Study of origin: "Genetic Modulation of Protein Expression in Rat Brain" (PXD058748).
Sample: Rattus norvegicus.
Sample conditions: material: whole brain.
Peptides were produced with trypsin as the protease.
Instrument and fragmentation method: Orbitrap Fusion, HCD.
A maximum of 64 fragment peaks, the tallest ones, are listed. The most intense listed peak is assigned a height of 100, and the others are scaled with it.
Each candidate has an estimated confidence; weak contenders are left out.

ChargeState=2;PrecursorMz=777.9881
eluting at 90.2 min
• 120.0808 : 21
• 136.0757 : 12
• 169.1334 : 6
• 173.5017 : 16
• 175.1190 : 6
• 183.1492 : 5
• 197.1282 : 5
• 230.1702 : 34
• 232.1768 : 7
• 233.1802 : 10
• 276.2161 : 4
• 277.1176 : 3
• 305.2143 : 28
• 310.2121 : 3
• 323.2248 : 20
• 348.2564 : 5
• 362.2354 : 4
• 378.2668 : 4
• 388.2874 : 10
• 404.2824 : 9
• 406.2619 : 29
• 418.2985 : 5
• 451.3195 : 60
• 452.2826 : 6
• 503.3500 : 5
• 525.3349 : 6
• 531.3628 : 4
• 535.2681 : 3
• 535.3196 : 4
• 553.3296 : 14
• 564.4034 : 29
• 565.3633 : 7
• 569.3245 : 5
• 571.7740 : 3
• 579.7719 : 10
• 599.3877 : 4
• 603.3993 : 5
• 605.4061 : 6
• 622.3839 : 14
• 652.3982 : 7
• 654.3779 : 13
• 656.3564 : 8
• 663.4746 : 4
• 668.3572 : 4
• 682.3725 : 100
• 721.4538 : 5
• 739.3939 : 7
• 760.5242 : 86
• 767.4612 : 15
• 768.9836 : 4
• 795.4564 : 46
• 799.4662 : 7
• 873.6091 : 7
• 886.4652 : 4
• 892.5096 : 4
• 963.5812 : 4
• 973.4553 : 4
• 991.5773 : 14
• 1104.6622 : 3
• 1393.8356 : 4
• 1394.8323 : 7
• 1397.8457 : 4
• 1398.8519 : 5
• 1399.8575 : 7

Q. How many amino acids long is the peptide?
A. The peptide is 8 residues long.

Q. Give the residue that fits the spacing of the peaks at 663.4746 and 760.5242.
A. The gap amounts to 97.0496; the matching residue is proline (P) at residue mass 97.0528.

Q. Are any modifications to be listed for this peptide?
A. Yes - a TMTpro tag on the N-terminus and a TMTpro tag on K8.

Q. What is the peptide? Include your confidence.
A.
1) [+304.2071]-TFEIPVIK[+304.2071] (confidence 99%)

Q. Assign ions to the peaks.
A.
451.3195 y1
564.4034 y2
663.4746 y3
760.5242 y4
873.6091 y5
406.2619 b1
553.3296 b2
682.3725 b3
795.4564 b4
892.5096 b5
991.5773 b6
1104.6622 b7
535.3196 b2-H2O
378.2668 a1
525.3349 a2
654.3779 a3
767.4612 a4
963.5812 a6
768.9836 parent-H2O^2
169.1334 internal PV-CO
197.1282 internal PV
277.1176 internal FE
310.2121 internal IPV
120.0808 immonium F
305.2143 intact tag

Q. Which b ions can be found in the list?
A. b1, b2, b3, b4, b5, b6 and b7.

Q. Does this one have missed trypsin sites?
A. None.

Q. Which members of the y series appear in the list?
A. y1, y2, y3, y4 and y5.